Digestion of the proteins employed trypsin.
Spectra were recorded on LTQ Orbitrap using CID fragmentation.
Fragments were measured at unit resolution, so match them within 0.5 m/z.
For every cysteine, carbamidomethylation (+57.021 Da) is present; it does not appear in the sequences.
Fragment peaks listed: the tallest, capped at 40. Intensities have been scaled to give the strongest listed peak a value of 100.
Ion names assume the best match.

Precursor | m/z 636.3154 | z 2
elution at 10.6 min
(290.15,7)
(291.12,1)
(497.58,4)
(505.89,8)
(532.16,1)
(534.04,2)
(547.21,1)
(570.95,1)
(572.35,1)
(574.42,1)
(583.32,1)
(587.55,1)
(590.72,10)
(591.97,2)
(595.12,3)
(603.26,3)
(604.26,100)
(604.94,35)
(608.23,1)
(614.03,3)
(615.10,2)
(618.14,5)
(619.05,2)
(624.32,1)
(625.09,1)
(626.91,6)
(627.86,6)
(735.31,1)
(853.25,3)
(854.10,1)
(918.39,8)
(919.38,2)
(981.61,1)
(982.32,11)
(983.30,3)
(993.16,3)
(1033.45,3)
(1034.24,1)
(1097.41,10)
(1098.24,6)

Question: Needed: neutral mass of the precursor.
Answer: 1270.616 Da, which is the difference m/z − 1.00728 multiplied by 2.

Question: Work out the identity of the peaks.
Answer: 290.15 = y_2 | 505.89 = y_9++ | 853.25 = b_8 | 854.10 = b_8 13C | 982.32 = b_9 | 983.30 = b_9 13C | 1097.41 = b_10 | 1098.24 = b_10 13C

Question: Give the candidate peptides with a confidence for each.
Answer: M[Oxidation]NPPLRGAEDR (99%)

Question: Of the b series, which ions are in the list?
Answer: b8, b9 and b10.